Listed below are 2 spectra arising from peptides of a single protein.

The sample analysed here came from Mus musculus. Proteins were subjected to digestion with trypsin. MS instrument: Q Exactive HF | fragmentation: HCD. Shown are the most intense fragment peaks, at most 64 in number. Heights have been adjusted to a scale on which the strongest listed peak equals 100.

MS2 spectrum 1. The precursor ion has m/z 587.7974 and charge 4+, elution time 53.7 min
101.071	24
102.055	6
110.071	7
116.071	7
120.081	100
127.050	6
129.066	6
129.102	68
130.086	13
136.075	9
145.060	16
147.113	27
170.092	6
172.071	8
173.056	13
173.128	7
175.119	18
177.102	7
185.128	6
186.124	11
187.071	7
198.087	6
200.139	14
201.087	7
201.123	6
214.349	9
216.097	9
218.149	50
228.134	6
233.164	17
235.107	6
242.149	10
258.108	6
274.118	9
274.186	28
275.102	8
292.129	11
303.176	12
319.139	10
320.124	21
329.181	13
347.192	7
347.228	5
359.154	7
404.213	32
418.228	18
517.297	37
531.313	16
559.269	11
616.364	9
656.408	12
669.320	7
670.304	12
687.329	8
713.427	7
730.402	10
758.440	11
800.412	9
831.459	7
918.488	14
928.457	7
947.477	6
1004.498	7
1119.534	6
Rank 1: NGFIQSLKDDPSQSTNVLGEAK (99%)
Matched peaks: 147.113 y_1 | 218.149 y_2 | 347.192 y_3 | 404.213 y_4 | 517.297 y_5 | 616.364 y_6 | 730.402 y_7 | 831.459 y_8 | 918.488 y_9 | 172.071 b_2 | 319.139 b_3 | 129.102 y_1-H2O | 130.086 y_1-NH3 | 200.139 y_2-H2O | 201.123 y_2-NH3 | 329.181 y_3-H2O | 258.108 internal-GEA | 359.154 internal-KDD | 101.071 immonium Q | 102.055 immonium E | 120.081 immonium F

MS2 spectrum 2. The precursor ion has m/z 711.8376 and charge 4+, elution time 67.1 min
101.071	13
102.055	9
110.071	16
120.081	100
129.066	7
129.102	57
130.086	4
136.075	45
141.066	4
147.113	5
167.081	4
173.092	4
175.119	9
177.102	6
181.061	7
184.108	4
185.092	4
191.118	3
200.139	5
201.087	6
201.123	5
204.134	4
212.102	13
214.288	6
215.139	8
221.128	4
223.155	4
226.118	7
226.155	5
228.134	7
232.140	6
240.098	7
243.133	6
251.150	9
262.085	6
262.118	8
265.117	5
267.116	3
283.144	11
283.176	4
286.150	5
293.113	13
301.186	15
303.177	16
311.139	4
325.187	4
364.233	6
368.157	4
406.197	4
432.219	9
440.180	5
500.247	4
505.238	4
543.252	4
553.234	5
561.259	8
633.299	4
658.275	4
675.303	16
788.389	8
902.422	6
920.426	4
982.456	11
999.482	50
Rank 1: FNKDQQSAFYEILNM(ox)PNLNEEQR (99%)
Matched peaks: 175.119 y_1 | 303.177 y_2 | 432.219 y_3 | 561.259 y_4 | 675.303 y_5 | 788.389 y_6 | 902.422 y_7 | 999.482 y_8 | 500.247 y_8^2 | 262.118 b_2 | 505.238 b_4 | 633.299 b_5 | 286.150 y_2-NH3 | 543.252 y_4-H2O | 658.275 y_5-NH3 | 982.456 y_8-NH3 | 184.108 internal-PN-CO | 200.139 internal-LN-CO | 212.102 internal-PN | 215.139 internal-EI-CO | 228.134 internal-LN | 243.133 internal-EI | 262.085 internal-NM(ox) | 265.117 internal-YE-CO | 283.144 internal-FY-CO | 293.113 internal-YE | 311.139 internal-FY | 325.187 internal-PNL | 406.197 internal-YEI | 440.180 internal-FYE | 101.071 immonium Q | 102.055 immonium E | 120.081 immonium F | 136.075 immonium Y

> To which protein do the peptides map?
Immunoglobulin G-binding protein A (spa, P38507, Staphylococcus aureus).

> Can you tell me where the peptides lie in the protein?
FNKDQQSAFYEILNMPNLNEEQR (100-122), NGFIQSLKDDPSQSTNVLGEAK (123-144).

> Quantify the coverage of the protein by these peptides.
45 of 508 amino acid residues (9%).